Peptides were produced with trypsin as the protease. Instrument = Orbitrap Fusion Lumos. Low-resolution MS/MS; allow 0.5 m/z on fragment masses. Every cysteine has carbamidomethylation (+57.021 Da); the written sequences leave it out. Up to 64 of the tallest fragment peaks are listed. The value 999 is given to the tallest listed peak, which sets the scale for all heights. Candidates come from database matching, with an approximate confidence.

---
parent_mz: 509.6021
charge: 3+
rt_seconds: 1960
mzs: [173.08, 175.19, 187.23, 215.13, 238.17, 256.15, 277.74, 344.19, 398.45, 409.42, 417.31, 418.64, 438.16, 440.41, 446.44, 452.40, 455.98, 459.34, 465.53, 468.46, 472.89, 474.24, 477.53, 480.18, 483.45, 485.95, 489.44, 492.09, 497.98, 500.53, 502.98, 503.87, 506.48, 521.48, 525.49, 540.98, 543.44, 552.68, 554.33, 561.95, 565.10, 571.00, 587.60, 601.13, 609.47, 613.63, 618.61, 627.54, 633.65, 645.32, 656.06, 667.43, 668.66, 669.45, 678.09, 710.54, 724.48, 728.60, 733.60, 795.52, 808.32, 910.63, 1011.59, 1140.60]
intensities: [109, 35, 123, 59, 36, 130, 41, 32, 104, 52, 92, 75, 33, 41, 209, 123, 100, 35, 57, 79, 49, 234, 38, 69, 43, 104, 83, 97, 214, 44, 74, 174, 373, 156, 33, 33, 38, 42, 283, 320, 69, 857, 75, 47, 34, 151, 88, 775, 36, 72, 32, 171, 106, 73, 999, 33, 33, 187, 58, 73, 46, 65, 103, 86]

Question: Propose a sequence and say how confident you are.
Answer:
- ATTLETDKIHQNR: firm, 99%

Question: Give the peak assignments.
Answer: b(2) at 173.08; y(1) at 175.19; b(3)-H2O at 256.15; y(4)++ at 277.74; y(6)++ at 398.45; y(3) at 417.31; y(11)+++ at 452.40; y(7)++ at 455.98; y(12)+++ at 485.95; precursor-H2O+++ at 503.87; y(8)++ at 506.48; y(4) at 554.33; y(9)-H2O++ at 561.95; y(9)++ at 571.00; y(10)-H2O++ at 618.61; y(10)++ at 627.54; y(5) at 667.43; y(11)++ at 678.09; y(12)++ at 728.60; y(6) at 795.52; y(7) at 910.63; y(8) at 1011.59; y(9) at 1140.60

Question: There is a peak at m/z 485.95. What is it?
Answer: m/z 485.95 represents y(12)+++, namely the last 12 residues (TTLETDKIHQNR), charge 3+.

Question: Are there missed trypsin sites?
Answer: Total missed: 1 (after K8).

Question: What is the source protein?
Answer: Muscle-restricted coiled-coil protein (CAVIN4, A0A6J0TWU3), residues 5 to 17.